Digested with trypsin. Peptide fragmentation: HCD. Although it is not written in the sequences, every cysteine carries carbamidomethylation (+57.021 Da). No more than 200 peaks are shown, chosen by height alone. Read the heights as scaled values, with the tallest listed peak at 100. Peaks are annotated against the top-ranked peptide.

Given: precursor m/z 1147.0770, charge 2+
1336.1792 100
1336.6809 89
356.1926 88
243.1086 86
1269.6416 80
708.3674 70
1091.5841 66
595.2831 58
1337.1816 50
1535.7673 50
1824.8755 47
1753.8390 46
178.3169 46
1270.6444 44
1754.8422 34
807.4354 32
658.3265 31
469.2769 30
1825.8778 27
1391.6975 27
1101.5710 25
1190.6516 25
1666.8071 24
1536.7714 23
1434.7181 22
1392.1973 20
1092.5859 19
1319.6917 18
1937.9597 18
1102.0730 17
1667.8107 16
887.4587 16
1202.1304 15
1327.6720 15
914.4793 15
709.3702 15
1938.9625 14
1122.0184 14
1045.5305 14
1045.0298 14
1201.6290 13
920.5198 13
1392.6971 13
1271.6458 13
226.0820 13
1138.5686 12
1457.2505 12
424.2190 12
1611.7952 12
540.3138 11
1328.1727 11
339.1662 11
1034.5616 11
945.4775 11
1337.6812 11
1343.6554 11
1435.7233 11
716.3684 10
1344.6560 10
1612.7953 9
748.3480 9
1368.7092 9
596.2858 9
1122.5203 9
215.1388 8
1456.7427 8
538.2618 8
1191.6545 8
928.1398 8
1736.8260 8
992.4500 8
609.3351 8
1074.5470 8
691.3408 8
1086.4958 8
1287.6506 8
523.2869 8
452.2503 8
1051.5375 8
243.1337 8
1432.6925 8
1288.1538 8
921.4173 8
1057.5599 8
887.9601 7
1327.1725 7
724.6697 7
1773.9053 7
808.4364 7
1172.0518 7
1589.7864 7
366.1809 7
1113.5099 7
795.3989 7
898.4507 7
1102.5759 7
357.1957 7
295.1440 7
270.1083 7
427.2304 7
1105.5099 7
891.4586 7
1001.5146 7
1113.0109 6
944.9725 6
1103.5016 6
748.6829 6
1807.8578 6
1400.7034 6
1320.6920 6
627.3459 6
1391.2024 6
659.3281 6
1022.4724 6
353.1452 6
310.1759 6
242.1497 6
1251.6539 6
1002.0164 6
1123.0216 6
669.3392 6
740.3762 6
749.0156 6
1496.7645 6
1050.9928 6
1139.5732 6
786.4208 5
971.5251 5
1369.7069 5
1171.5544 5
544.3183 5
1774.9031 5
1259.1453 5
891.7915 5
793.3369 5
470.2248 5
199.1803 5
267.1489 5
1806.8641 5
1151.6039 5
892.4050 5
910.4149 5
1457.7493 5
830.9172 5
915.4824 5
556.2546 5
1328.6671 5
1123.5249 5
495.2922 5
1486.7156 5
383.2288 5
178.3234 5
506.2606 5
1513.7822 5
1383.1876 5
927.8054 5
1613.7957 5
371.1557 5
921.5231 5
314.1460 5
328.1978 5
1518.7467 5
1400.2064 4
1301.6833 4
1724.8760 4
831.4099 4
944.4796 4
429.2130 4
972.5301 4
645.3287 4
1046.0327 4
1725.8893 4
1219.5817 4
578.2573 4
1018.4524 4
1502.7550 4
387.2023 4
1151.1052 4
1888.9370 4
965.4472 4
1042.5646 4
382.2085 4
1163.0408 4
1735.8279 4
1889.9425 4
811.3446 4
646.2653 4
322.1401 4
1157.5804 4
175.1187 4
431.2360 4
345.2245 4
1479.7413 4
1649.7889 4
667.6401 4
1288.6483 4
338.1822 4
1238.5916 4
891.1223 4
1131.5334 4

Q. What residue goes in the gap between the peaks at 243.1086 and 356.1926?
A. The peaks are 113.0840 apart, matching leucine or isoleucine (L/I) with residue mass 113.0841.

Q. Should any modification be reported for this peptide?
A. Negative.

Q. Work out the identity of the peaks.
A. b2-NH3 at 226.0820; internal QL at 242.1497; b2 at 243.1086; y2 at 310.1759; a3 at 328.1978; b3-H2O at 338.1822; b3-NH3 at 339.1662; b3 at 356.1926; b3 iso1 at 357.1957; y3 at 424.2190; b4-NH3 at 452.2503; b4 at 469.2769; b5-NH3 at 523.2869; y4 at 538.2618; b5 at 540.3138; y5-NH3 at 578.2573; y5 at 595.2831; y5 iso1 at 596.2858; b6-H2O at 609.3351; b6 at 627.3459; y6-NH3 at 691.3408; y6 at 708.3674; y6 iso1 at 709.3702; b7-H2O at 740.3762; y7 at 807.4354; y7 iso1 at 808.4364; y8 at 920.5198; y8 iso1 at 921.5231; y9 at 1034.5616; y10-NH3 at 1074.5470; y10 at 1091.5841; y10 iso1 at 1092.5859; b10 at 1103.5016; precursor-NH3^2 at 1138.5686; y11 at 1190.6516; y11 iso1 at 1191.6545; y12-H2O at 1301.6833; y12 at 1319.6917; y12 iso1 at 1320.6920; y13 at 1434.7181; y13 iso1 at 1435.7233; b14 at 1486.7156; y14-NH3 at 1518.7467; y14 at 1535.7673; y14 iso1 at 1536.7714; y15-NH3 at 1649.7889; y15 at 1666.8071; y15 iso1 at 1667.8107; y16-H2O at 1735.8279; y16-NH3 at 1736.8260; y16 at 1753.8390; y16 iso1 at 1754.8422; y17-H2O at 1806.8641; y17-NH3 at 1807.8578; y17 at 1824.8755; y17 iso1 at 1825.8778; y18 at 1937.9597; y18 iso1 at 1938.9625

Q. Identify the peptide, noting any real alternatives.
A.
- NQLLASMTDEVGNLVLGNNYK - 99%

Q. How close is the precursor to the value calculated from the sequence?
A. Calculated m/z: 1147.0783; error: -1.1 ppm.